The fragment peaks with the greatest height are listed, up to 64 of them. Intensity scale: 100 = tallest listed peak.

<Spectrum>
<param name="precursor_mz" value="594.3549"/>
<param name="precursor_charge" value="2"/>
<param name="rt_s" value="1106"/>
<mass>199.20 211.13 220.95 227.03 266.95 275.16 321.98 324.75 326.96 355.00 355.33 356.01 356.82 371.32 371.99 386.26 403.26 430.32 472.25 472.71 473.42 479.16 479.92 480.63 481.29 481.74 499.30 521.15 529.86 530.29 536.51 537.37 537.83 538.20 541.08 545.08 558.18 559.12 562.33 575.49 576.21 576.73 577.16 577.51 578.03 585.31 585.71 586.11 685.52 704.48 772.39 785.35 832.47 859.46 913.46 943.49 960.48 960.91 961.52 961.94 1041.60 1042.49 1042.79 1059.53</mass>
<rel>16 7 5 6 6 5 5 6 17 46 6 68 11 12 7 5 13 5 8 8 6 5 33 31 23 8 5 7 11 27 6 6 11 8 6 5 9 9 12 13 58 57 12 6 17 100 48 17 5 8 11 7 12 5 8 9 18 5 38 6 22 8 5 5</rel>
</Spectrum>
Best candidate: LIEQTAEKKK, 99%
Mods: none
Molecular formula: C52H94N14O17
Calculated monoisotopic mass: 1186.6921 Da
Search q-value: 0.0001
Measured neutral mass: 1186.695 Da
Peak assignments: 356.01: b3, 585.71: precursor-H2O^2, 961.52: y8, 481.29: y8^2, 1041.60: b9, 199.20: a2, 403.26: y3, 832.47: y7, 537.83: y9^2, 356.82: b3 M+1, 943.49: y8-H2O, 472.25: y8-H2O^2, 913.46: b8, 704.48: y6, 1042.49: b9 M+1, 785.35: b7, 227.03: b2, 386.26: y3-NH3, 275.16: y2

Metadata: The sample originates from Arabidopsis thaliana. Sample conditions: strain: Col-0; material: seedlings; time: 12 days growth; extract: Strep-Tactin affinity purification of TST-AGO1 complexes. Proteins were digested with trypsin. For these measurements the instrument was Orbitrap Fusion and fragmentation was done by CID. Fragment masses are of low resolution, good to about 0.5 m/z.